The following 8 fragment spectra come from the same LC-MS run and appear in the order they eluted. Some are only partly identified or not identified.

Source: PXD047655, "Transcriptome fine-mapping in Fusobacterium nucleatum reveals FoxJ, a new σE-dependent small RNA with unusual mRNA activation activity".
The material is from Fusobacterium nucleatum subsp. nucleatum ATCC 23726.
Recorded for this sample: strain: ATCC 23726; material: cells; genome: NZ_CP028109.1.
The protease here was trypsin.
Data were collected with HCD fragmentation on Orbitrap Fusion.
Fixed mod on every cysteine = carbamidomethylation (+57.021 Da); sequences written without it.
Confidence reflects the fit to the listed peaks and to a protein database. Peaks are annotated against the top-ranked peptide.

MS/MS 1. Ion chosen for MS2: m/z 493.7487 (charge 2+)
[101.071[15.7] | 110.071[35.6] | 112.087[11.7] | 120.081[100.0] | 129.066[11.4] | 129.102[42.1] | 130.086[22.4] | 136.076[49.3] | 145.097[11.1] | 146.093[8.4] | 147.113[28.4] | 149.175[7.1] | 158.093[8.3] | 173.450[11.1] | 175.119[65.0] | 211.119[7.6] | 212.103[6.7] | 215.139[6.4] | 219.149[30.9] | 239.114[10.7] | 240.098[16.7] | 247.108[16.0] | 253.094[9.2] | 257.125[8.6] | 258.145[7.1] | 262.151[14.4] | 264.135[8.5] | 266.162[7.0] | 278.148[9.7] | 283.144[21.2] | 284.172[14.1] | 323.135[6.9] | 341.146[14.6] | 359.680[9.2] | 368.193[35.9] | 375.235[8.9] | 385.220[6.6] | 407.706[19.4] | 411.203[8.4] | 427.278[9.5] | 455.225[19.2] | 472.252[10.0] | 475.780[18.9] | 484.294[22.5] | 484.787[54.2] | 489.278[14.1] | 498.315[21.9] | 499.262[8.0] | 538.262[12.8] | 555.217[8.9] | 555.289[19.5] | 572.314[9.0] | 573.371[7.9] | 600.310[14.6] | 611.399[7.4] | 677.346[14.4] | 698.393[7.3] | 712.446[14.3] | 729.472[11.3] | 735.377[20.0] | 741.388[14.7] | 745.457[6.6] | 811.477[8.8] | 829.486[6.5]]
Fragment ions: H immonium at 110.071 | y1-H2O+ at 129.102 | y1-NH3+ at 130.086 | a2+ at 145.097 | y1+ at 147.113 | y7++ at 407.706 | y6+ at 677.346
Candidate sequences:
- TAHDSTNIK: 0.70

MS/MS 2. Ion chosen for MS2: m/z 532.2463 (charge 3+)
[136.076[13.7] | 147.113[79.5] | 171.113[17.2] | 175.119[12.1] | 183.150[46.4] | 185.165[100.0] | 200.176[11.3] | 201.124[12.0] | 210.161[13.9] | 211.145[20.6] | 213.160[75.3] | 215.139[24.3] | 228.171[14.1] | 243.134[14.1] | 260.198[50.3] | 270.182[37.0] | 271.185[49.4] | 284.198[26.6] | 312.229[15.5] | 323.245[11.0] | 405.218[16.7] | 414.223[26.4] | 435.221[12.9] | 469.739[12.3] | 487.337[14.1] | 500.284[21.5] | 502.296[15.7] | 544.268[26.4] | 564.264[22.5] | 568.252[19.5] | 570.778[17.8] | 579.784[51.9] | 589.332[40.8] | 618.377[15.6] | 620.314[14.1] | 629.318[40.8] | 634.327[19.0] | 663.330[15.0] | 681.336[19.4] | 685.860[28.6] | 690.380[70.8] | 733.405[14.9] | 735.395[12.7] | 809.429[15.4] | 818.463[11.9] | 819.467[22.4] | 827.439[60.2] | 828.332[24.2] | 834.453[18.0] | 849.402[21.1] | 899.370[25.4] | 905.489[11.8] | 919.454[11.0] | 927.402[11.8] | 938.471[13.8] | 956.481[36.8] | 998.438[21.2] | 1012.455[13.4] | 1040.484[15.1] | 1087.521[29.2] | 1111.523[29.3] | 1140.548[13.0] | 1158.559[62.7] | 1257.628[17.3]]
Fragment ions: y1+ at 175.119 | y4+ at 487.337 | y5+ at 618.377 | y6+ at 733.405 | y7+ at 834.453 | y8+ at 905.489
Candidate sequences:
- NNDDETATDMAIKR selected as M+1: 0.90
PTMs: none | Monoisotopic mass: 1592.7100 Da

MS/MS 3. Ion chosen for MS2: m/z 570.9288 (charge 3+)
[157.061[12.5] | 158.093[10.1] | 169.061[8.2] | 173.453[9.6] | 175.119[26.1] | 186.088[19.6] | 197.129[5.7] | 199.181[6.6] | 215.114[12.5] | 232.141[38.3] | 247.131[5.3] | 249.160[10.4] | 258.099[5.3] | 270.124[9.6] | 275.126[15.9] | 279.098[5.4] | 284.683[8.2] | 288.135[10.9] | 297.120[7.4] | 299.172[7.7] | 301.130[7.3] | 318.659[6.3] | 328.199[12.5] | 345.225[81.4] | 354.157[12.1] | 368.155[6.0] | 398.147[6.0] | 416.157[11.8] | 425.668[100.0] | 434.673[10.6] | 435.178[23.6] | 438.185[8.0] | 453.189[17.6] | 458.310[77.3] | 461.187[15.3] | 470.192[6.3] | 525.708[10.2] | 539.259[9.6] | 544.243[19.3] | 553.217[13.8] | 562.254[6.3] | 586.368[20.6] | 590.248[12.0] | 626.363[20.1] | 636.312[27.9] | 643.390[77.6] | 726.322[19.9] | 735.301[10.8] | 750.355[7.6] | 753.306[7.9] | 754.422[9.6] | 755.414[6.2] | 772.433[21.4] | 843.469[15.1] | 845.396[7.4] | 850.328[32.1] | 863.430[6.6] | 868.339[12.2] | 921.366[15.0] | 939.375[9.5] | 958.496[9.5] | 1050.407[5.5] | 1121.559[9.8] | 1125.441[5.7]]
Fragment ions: y1-NH3+ at 158.093 | y1+ at 175.119 | y5++ at 318.659 | y4+ at 539.259 | y5+ at 636.312 | b5+ at 726.322 | y6+ at 750.355
Candidate sequences:
- YREYNFSNPSNYR selected as M+1: 0.85
PTMs: none | Monoisotopic mass: 1708.7594 Da

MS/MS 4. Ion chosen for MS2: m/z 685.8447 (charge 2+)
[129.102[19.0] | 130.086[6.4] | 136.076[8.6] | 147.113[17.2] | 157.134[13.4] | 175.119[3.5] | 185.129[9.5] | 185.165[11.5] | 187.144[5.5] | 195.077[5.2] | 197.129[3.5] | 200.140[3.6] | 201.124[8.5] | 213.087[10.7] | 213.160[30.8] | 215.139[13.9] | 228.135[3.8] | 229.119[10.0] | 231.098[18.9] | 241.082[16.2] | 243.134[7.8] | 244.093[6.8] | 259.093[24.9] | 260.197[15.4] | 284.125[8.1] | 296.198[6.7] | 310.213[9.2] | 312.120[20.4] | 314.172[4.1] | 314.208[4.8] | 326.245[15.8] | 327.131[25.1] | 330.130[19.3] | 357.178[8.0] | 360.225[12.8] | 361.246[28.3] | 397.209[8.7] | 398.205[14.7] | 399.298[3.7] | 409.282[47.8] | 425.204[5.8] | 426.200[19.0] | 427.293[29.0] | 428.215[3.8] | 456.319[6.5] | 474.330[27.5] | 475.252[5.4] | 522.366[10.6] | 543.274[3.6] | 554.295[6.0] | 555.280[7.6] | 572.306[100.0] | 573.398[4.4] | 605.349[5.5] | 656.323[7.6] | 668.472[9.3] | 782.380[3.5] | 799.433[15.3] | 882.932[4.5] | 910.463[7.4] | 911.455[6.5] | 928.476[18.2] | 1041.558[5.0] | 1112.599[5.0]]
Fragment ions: y1-H2O+ at 129.102 | y1-NH3+ at 130.086 | y1+ at 147.113 | a2+ at 231.098 | b2-H2O+ at 241.082 | b2+ at 259.093 | b3-H2O+ at 312.120 | internal-EAI at 314.172 | internal-PN[+0.9840]N at 327.131 | b3+ at 330.130 | internal-IEN at 357.178 | y3+ at 360.225 | b4-H2O+ at 425.204 | internal-PN[+0.9840]NV at 426.200 | internal-AIEN at 428.215 | y4+ at 475.252 | y5-NH3+ at 555.280 | y5+ at 572.306 | y7+ at 799.433 | y8-H2O+ at 910.463 | y8-NH3+ at 911.455 | y8+ at 928.476 | y9+ at 1041.558 | y10+ at 1112.599
Candidate sequences:
- EEAIENIPN[+0.9840]NVK: 0.50
- EEALENIPN[+0.9840]NVK: 0.50
Mass alone cannot separate the I and L versions.

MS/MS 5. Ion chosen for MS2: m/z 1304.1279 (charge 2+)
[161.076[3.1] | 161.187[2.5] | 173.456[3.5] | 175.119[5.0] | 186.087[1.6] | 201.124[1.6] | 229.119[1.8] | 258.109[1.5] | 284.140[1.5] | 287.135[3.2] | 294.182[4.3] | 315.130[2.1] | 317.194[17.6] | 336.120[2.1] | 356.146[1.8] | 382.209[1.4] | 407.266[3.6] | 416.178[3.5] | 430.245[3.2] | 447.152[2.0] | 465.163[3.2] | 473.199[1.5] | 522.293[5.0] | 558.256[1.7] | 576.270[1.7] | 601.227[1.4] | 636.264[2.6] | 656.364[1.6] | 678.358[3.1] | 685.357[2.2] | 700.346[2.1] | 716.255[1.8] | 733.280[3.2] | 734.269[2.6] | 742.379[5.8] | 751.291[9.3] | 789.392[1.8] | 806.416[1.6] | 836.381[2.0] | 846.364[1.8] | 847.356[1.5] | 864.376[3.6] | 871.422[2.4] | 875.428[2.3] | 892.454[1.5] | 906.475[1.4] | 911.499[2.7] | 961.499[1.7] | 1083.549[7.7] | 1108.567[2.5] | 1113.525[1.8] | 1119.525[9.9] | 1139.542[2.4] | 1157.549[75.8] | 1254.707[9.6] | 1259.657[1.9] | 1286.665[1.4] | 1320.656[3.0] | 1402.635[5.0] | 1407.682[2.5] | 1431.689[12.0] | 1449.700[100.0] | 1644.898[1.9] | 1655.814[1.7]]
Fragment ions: nothing assigned
Candidate sequences: unknown

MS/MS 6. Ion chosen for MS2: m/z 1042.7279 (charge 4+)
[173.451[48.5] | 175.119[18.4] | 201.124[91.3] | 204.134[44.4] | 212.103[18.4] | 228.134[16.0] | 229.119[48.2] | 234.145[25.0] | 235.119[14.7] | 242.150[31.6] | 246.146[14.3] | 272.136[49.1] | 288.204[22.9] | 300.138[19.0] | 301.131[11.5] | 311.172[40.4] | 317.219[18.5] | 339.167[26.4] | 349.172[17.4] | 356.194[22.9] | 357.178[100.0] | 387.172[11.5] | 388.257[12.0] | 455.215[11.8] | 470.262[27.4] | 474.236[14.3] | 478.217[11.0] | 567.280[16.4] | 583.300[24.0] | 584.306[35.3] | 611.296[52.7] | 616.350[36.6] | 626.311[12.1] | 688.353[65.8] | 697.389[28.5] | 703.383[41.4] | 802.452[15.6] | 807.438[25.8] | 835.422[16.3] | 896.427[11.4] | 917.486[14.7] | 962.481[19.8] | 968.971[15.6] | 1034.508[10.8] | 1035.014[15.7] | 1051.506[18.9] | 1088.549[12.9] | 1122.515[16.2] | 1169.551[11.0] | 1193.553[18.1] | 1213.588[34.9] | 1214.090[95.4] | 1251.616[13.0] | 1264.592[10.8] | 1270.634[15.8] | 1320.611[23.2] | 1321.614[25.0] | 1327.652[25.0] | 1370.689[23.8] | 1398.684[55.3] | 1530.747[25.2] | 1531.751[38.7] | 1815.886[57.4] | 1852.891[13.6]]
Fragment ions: y2+ at 204.134 | y3+ at 317.219 | y4+ at 388.257 | y6+ at 616.350 | y7+ at 703.383 | y8+ at 802.452 | y9+ at 962.481 | y10+ at 1122.515 | y21-H2O++ at 1169.551 | y11+ at 1193.553 | b12-NH3+ at 1320.611 | b12-NH3+ M+1 at 1321.614
Candidate sequences:
- VSIDTSSLQYENDDIMRPQFGEDYGIACCVSPMAIGK selected as M+1: 0.80

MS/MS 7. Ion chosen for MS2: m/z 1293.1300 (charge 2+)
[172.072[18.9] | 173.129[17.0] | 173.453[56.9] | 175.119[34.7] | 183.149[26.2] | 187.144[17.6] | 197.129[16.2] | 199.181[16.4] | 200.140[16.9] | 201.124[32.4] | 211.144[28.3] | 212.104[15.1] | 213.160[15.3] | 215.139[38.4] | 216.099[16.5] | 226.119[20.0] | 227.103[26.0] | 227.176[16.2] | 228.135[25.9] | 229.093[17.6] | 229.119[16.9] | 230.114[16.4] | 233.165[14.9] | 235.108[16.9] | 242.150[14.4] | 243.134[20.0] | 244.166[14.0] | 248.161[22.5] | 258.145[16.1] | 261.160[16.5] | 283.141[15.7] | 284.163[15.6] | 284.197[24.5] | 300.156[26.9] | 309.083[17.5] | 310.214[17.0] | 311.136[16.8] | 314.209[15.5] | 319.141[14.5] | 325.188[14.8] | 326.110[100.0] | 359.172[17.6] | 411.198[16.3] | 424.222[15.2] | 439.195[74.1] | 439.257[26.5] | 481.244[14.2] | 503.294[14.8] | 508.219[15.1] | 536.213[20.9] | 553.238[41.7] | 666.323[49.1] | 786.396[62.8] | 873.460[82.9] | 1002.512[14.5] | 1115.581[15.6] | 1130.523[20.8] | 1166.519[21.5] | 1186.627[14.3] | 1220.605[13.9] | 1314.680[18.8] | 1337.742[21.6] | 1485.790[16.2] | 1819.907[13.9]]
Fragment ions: b2+ at 229.093 | y2+ at 248.161 | b3-NH3+ at 309.083 | b3+ at 326.110 | a4+ at 411.198 | b4+ at 439.195 | b5-NH3+ at 536.213 | b5+ at 553.238 | b6+ at 666.323 | y11+ at 1166.519
Candidate sequences:
- NNN[-17.0265]LNLVGIFSHLSDSDGNTIETK: 0.35

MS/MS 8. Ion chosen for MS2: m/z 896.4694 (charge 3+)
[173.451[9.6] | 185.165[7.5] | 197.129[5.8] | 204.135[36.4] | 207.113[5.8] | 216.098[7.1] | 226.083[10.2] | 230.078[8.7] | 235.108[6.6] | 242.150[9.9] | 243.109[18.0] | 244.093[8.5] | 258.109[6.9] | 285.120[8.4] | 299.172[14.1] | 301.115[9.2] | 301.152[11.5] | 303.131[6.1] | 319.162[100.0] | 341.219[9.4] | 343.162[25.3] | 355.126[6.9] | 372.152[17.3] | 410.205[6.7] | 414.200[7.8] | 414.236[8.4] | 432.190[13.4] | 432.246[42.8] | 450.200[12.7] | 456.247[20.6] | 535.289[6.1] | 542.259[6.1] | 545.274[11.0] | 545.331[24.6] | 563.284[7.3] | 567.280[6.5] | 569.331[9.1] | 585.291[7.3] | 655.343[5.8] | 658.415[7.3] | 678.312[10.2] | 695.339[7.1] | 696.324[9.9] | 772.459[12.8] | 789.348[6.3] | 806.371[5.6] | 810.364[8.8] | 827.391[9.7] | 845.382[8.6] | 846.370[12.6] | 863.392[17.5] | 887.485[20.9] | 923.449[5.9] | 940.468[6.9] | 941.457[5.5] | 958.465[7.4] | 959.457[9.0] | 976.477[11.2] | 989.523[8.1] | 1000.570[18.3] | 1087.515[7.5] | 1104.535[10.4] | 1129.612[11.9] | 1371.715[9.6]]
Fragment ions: y2+ at 204.135 | a2+ at 207.113 | internal-NT at 216.098 | internal-DN at 230.078 | b2+ at 235.108 | internal-IQ at 242.150 | internal-NQ at 243.109 | internal-DQ at 244.093 | internal-QE at 258.109 | internal-SNT-H2O at 285.120 | internal-QGI at 299.172 | internal-DQG at 301.115 | y3-H2O+ at 301.152 | internal-SNT at 303.131 | y3+ at 319.162 | internal-QLV at 341.219 | internal-IDN at 343.162 | internal-NQE at 372.152 | internal-LDQG at 414.200 | y4-H2O+ at 414.236 | b4-H2O+ at 432.190 | y4+ at 432.246 | b4+ at 450.200 | internal-IDNL at 456.247 | a5+ at 535.289 | b5-H2O+ at 545.274 | y5+ at 545.331 | b5+ at 563.284 | y6+ at 658.415 | b6+ at 678.312 | y7+ at 772.459 | b7-NH3+ at 789.348 | b7+ at 806.371 | b8-H2O+ at 845.382 | b8-NH3+ at 846.370 | b8+ at 863.392 | y8+ at 887.485 | b9-H2O+ at 958.465 | b9-NH3+ at 959.457 | b9+ at 976.477 | y9+ at 1000.570 | b10-NH3+ at 1087.515 | b10+ at 1104.535 | y10+ at 1129.612 | y12+ at 1371.715
Candidate sequences:
- FSNTLDQGIQLVNQEIDNLLIN[+0.9840]GK: 0.99
PTMs: deamidation on N22 | Monoisotopic mass: 2686.3814 Da | Error: +1.9 ppm